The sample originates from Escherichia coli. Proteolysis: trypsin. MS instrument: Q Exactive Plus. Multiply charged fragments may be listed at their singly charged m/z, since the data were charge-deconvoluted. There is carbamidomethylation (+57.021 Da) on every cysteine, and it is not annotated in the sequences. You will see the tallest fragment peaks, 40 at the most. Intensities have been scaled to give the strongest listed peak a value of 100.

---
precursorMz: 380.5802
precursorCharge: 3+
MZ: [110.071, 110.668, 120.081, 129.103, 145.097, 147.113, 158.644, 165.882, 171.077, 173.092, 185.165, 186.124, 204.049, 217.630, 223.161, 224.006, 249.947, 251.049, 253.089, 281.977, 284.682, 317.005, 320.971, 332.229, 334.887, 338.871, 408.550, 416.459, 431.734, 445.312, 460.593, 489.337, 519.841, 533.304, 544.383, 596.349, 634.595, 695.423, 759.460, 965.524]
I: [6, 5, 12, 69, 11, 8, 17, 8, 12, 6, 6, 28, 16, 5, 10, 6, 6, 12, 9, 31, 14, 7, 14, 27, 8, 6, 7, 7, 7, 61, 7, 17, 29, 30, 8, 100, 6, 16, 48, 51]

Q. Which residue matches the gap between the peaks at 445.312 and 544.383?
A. A gap of 99.071 fits valine (V), residue mass 99.068.

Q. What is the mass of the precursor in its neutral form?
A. Neutral mass = 3 × (m/z − 1.00728) = 1138.719 Da.

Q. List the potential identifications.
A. TARPGIVIGKK [99%]

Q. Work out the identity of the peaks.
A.
ion	m/z
y1-H2O	129.103
a2	145.097
y1	147.113
b2	173.092
y4 2+	223.161
y3	332.229
y4	445.312
y10 2+	519.841
y5	544.383
b6	596.349
b7	695.423